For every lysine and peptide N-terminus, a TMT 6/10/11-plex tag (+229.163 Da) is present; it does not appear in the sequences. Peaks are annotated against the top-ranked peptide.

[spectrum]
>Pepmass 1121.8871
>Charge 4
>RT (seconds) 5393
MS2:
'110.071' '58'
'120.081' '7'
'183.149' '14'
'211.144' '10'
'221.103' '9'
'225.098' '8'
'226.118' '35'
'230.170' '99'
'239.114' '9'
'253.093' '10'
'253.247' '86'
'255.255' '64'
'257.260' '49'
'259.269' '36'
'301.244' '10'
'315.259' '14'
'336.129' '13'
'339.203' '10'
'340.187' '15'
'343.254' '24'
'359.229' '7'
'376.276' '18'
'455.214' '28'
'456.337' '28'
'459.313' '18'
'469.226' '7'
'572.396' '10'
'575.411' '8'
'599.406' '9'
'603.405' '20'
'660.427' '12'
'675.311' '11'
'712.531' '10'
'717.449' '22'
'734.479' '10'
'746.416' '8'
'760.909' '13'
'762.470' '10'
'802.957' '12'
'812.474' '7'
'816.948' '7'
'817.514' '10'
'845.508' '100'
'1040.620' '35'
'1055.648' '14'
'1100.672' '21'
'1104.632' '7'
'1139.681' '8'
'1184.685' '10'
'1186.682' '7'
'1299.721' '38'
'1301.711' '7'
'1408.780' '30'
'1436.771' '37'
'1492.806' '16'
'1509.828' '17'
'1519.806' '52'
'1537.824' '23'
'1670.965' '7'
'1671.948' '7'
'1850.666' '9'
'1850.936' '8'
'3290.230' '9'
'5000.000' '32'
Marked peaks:
845.508: b6
230.170: whole tag
110.071: Imm-H
1519.806: b12-H2O
1299.721: b10
1436.771: b11
1040.620: y7-CH4SO
226.118: QP internal
1408.780: a11
455.214: PLED internal
456.337: b2
343.254: b1
1537.824: b12
717.449: b5
603.405: b3
459.313: y2-CH4SO
376.276: y1
1509.828: a12
340.187: PLE internal
315.259: a1
1055.648: b8
183.149: PL-CO internal
660.427: b4
211.144: PL internal
1184.685: b9
253.093: DH internal
572.396: y3-CH4SO
339.203: QPL internal
817.514: a6
221.103: HT-H2O internal
239.114: HT internal
599.406: GAIK internal
225.098: DH-CO internal
575.411: a3
1139.681: y8-CH4SO
469.226: PLEE internal
816.948: b13-H2O^2
1670.965: y13-CH4SO
120.081: Imm-F
What it could be:
1. LLFGGQPLEDHTIPQIYGAIKPTAVYVPLEEIM[+15.9949]K (90%)
Mods: oxidation on M33; Calculated monoisotopic mass: 4483.5049 Da; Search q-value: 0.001; Protein: Aldehyde dehydrogenase domain-containing protein (KIW84_041706, A0A9D5ASE6); Organism: Pisum sativum; Observed mass: 4483.519 Da

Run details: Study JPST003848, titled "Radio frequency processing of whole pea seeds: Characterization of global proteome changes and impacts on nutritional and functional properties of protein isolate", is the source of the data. Sample: Lathyrus oleraceus subsp. oleraceus. Recorded for this sample: material: seed protein isolate. Peptides were generated by digestion with trypsin. Instrument = Q Exactive.